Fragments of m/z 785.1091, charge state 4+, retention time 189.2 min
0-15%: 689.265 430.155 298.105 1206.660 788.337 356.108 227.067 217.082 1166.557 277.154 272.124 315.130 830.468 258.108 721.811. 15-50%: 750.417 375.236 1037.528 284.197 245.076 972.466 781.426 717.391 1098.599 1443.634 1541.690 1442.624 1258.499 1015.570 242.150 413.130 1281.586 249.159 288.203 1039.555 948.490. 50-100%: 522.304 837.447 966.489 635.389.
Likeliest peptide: ALVLDC[+57.0215]HYPEDEVGQEDEAESDIFSIR picked at isotope +1
Est. probability: 0.90
Molecular formula: C134H202N34O51S; Calculated monoisotopic mass: 3135.3979 Da; Protein: Complement component 1 Q subcomponent-binding protein, mitochondrial (C1QBP, Q07021); Location: 181-207; Protein's organism: Homo sapiens; Precursor neutral mass: 3136.407 Da (M+1 peak)
What each peak is:
217.082,int. ES
227.067,int. ED-H2O
245.076,int. ED
258.108,int. QE
284.197,b3+
288.203,y2+
315.130,int. GQE
375.236,y3+
430.155,int. GQED
522.304,y4+
635.389,y5+
721.811,b12++
750.417,y6+
837.447,y7+
948.490,y8-H2O+
966.489,y8+
972.466,b8+
1037.528,y9+
1166.557,y10+
1281.586,y11+
1442.624,b12+
1443.634,b12+ iso1
1541.690,b13+

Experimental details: The analysed material came from Homo sapiens. Sample details: material: cell line; strain: JHOS4. Digestion: trypsin. Precursors were fragmented using HCD.